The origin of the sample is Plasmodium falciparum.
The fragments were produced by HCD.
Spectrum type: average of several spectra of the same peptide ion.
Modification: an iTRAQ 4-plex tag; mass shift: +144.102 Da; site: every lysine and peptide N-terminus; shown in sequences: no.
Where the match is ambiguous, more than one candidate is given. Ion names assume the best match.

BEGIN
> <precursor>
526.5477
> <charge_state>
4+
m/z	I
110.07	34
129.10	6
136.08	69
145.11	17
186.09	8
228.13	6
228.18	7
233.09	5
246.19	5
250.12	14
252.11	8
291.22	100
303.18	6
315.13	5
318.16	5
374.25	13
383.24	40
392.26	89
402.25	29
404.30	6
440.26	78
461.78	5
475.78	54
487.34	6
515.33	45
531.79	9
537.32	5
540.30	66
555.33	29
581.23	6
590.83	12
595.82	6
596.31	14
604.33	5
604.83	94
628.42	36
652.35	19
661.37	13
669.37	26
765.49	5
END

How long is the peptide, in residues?
Its length is 16 residues.

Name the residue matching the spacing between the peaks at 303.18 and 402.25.
Difference 99.07, in line with valine (V) (residue mass 99.07).

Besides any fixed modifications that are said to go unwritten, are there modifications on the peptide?
Negative.

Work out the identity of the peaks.
110.07 = imm H; 136.08 = imm Y; 145.11 = cleaved tag; 186.09 = internal-NA; 228.13 = internal-IN; 252.11 = internal-HN; 291.22 = y1; 303.18 = b2; 315.13 = internal-NAE; 374.25 = a3; 383.24 = b6²⁺; 392.26 = y2; 402.25 = b3; 440.26 = b7²⁺; 475.78 = b8²⁺; 487.34 = a4; 515.33 = b4; 531.79 = b9-NH3²⁺; 537.32 = y3-H2O; 540.30 = b9²⁺; 555.33 = y3; 595.82 = b10-H2O²⁺; 596.31 = b10-NH3²⁺; 604.33 = y9-NH3²⁺; 604.83 = b10²⁺; 628.42 = b5; 652.35 = y4-NH3; 661.37 = b11²⁺; 669.37 = y4

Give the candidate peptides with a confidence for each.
{"GTVLLHNAEELINYTK": "99%"}

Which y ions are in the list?
y1, y2, y3 and y4.

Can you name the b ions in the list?
b2, b3, b4, b5, b6, b7, b8, b9, b10 and b11.

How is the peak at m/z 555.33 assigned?
The ion observed at m/z 555.33 is y3. It represents the last 3 residues (YTK), charge 1+.